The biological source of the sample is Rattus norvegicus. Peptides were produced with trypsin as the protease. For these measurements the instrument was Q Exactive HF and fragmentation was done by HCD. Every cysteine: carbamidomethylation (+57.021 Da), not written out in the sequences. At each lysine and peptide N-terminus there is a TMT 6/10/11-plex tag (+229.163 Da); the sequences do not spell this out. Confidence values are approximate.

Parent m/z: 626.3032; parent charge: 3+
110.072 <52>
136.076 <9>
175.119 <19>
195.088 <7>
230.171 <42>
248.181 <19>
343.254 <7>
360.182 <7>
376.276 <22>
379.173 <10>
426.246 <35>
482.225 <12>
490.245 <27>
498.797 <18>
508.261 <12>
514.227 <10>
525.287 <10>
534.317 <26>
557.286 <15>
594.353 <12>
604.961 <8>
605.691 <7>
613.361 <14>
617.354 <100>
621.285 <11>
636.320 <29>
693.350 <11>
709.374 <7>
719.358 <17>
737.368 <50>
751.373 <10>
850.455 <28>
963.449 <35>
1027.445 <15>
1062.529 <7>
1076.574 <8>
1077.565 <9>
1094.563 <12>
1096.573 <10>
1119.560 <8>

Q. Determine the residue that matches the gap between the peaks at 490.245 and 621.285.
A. gap=131.040; residue=methionine (M); residue mass=131.040

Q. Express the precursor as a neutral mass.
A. That works out to 1875.888 Da: (m/z − 1.00728) × 3.

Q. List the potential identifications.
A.
- DYQTLPDGHMPAM[+15.9949]R, firm, 98%

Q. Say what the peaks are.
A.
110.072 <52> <immonium H>
136.076 <9> <immonium Y>
175.119 <19> <y1>
195.088 <7> <none>
230.171 <42> <tag ion>
248.181 <19> <none>
343.254 <7> <none>
360.182 <7> <none>
376.276 <22> <none>
379.173 <10> <none>
426.246 <35> <y4-CH4SO>
482.225 <12> <y9-CH4SO++>
490.245 <27> <y4>
498.797 <18> <none>
508.261 <12> <b2>
514.227 <10> <y9++>
525.287 <10> <none>
534.317 <26> <none>
557.286 <15> <y5-CH4SO>
594.353 <12> <none>
604.961 <8> <none>
605.691 <7> <none>
613.361 <14> <none>
617.354 <100> <none>
621.285 <11> <y5>
636.320 <29> <b3>
693.350 <11> <none>
709.374 <7> <a4>
719.358 <17> <b4-H2O>
737.368 <50> <b4>
751.373 <10> <y7-CH4SO>
850.455 <28> <b5>
963.449 <35> <y9-CH4SO>
1027.445 <15> <y9>
1062.529 <7> <b7>
1076.574 <8> <none>
1077.565 <9> <none>
1094.563 <12> <none>
1096.573 <10> <none>
1119.560 <8> <b8>

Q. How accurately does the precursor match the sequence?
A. The calculated m/z comes out at 626.3010, for an error of +3.6 ppm.

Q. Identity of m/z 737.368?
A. That peak, m/z 737.368, is b4: the first 4 residues (DYQT), charge 1+.

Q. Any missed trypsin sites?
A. Zero.